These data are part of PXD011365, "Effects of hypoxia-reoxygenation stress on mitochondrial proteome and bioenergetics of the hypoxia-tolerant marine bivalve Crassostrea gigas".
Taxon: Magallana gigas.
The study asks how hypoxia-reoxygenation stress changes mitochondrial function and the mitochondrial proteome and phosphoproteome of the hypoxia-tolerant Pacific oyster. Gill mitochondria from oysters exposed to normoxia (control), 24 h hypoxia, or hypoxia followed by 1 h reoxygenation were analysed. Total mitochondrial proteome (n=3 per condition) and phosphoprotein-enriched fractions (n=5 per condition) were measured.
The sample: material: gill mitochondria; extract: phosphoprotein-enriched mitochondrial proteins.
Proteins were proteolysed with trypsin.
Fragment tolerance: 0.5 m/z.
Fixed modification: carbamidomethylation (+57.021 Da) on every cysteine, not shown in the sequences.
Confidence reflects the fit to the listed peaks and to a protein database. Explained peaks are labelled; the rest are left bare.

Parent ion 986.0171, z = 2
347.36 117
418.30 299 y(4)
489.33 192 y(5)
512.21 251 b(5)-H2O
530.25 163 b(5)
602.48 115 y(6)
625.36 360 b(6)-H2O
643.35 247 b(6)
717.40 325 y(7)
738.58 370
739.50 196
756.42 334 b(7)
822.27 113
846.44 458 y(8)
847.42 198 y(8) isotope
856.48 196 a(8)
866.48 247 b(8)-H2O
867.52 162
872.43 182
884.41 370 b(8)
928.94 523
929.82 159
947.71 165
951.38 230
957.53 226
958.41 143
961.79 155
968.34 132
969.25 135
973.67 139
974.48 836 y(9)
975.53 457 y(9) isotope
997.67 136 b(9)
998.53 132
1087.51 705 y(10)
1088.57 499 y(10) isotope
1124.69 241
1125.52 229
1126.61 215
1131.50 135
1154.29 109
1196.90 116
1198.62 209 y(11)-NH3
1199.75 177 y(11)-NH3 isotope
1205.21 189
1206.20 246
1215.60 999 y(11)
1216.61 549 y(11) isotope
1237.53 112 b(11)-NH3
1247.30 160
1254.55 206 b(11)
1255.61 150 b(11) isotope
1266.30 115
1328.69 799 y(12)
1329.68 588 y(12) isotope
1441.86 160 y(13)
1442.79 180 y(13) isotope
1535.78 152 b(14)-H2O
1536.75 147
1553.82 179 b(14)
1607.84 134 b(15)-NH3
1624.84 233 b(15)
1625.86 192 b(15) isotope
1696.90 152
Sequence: TLDAEILQLQEDLAAAEK (confidence 99%)
Modified residues: none
Precursor error: -0.6 ppm
Share of listed intensity explained: 68%